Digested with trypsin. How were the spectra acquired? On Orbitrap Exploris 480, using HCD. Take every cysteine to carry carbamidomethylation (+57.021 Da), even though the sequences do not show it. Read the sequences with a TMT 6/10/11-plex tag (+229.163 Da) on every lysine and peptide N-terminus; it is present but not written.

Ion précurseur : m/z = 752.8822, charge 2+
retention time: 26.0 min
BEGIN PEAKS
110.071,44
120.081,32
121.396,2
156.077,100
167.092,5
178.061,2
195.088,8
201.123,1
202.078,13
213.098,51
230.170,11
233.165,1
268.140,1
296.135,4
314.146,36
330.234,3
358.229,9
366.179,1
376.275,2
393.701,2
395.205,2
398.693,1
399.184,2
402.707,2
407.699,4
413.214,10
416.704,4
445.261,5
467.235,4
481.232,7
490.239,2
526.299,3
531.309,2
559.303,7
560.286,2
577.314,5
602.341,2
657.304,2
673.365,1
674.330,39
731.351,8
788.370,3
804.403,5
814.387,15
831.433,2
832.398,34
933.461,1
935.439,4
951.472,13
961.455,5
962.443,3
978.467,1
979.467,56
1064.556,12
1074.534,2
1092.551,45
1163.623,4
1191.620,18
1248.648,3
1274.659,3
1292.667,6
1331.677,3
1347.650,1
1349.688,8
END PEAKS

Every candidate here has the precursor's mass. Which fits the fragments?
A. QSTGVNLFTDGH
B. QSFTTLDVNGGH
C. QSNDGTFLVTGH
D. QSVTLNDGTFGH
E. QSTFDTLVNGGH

Option C.

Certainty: 99%
Annotated peaks:
- y1, 156.077
- b7, 979.467
- y2, 213.098
- b8, 1092.551
- immonium H, 110.071
- b4, 674.330
- y3, 314.146
- b6, 832.398
- immonium F, 120.081
- b9, 1191.620
- b6-H2O, 814.387
- a7, 951.472
- a8, 1064.556
- tag ion, 230.170
- y4, 413.214
- b1, 358.229
- b5, 731.351
- y2-H2O, 195.088
- b11, 1349.688
- b3, 559.303
- b10, 1292.667
- a6, 804.403
- b7-H2O, 961.455
- b2, 445.261
- y3-H2O, 296.135
- a9, 1163.623
- b10-H2O, 1274.659
- b11-H2O, 1331.677
- a1, 330.234
- y5, 526.299
- b7-NH3, 962.443
- y8, 831.433
- b8-H2O, 1074.534
- b4-NH3, 657.304
- a3, 531.309
- y4-H2O, 395.205
- y6, 673.365
- internal VT, 201.123